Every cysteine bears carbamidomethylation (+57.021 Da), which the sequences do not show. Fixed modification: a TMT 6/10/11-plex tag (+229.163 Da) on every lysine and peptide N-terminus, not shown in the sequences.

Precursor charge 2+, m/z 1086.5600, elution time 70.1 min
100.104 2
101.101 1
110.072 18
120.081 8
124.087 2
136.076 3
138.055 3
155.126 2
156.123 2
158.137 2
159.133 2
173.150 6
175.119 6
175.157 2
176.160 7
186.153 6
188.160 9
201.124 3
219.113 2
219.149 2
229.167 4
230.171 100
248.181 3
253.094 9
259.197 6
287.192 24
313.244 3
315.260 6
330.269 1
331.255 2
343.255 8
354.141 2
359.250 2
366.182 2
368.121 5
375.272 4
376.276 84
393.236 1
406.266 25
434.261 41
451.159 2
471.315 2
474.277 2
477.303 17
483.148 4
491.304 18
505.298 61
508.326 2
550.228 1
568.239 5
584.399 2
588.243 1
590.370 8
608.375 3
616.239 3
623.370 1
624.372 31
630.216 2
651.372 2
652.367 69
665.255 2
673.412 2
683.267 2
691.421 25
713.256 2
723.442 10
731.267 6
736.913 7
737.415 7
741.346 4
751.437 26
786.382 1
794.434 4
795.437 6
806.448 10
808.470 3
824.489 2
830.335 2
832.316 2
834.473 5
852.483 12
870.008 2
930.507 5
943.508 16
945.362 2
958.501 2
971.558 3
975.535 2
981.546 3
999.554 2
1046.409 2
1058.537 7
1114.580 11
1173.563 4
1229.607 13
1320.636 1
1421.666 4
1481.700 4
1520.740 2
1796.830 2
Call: GFAFVTFDDHDTVDK (prob. 0.99)
Mods: only the fixed ones
Chemical formula: C94[13C]8H148N20[15N]2O30
Calculated monoisotopic mass: 2171.0941 Da
Bond coverage: 14 of 14
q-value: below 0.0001
Order not shown by the fragments: none
Assignments:
110.072 imm(H)
120.081 imm(F)
201.124 int. VT
219.113 int. FA
230.171 tag ion
253.094 int. DH
259.197 a1
287.192 b1
354.141 int. HDT
359.250 y1-17
366.182 int. FAF
368.121 int. DDH
376.276 y1
406.266 a2
434.261 b2
474.277 y2-17
477.303 a3
483.148 int. DDHD
491.304 y2
505.298 b3
590.370 y3
624.372 a4
652.367 b4
673.412 y4-18
691.421 y4
723.442 a5
741.346 b11(2+)
751.437 b5
806.448 y5
824.489 a6
834.473 b6-18
852.483 b6
943.508 y6
971.558 a7
981.546 b7-18
999.554 b7
1058.537 y7
1114.580 b8
1173.563 y8
1229.607 b9
1320.636 y9
1421.666 y10
1481.700 b11
1520.740 y11
1796.830 b14

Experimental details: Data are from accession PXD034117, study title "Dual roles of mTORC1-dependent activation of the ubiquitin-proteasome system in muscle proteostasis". The sample originates from Mus musculus. Experimental condition: material: skeletal muscle. The protease used was trypsin. Source instrument: Q Exactive HF.